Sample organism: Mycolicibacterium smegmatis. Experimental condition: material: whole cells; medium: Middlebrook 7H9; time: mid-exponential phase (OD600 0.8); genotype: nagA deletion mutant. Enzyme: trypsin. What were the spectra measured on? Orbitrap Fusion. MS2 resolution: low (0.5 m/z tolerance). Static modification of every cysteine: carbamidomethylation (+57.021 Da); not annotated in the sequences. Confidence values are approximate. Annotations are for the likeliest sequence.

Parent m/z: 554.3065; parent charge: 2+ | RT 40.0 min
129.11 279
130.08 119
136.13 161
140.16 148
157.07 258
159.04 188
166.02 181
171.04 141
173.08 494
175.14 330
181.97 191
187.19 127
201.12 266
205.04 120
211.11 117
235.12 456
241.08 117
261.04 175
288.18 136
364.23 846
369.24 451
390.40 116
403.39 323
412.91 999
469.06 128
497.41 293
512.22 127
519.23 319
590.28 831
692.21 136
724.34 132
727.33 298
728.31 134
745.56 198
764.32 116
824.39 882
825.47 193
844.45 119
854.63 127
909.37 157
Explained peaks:
- y1, 175.14
- y4, 519.23
- y5, 590.28
- y6, 727.33
- y6(2+), 364.23
- y7, 824.39
- y7(2+), 412.91
- b2, 171.04
- y1-18, 157.07
- imm W, 159.04
- y6 iso1, 728.31
- y7 iso1, 825.47
Rank 1: LGLPHAGTWR
Reliability: almost certain
Modified residues: none
Precursor mass error: -0.1 ppm
Intensity explained: 50%
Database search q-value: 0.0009
Protein's organism: Mycolicibacterium smegmatis
Precursor neutral mass: 1106.598 Da
Residues the ladder does not order: L1-G2, G7-W9